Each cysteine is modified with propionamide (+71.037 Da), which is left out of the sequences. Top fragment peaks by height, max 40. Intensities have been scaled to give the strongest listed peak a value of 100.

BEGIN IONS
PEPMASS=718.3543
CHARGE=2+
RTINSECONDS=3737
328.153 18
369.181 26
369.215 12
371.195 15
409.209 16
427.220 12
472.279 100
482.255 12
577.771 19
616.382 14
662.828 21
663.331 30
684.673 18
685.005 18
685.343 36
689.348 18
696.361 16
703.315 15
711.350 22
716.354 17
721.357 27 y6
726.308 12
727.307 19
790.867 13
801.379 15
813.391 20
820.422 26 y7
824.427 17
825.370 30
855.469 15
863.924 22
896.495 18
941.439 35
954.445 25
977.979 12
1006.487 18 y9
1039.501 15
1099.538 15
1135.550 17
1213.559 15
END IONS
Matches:
1) MAVQDAVDALM(ox)QK (confidence 90%)
Modifications: oxidation on M11
Calculated monoisotopic mass: 1434.6847 Da
Mass error: +6.5 ppm
Matched intensity: 9%
Backbone bonds with an ion: 3 of 12
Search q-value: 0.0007
Source protein: Ran GTPase-activating protein 1 (RANGAP1, P46060)
Measured neutral mass: 1434.694 Da
Order not shown by the fragments: M1-Q4, D5-A6, D8-K13
Likely co-fragmented peptide: TPEVTCVVVDVSHEDPEVK [z=3] - 328.15: b3 | 427.22: b4 | 472.28: y4 | 801.38: b7 | 1039.50: y9

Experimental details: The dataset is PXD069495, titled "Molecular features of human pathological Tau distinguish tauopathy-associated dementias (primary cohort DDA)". Sample: Homo sapiens. The sample: material: cerebral cortex; clinical group: Alzheimer disease; extract: sarkosyl-insoluble fraction. Cleaved with trypsin. The instrument in this experiment was timsTOF Pro.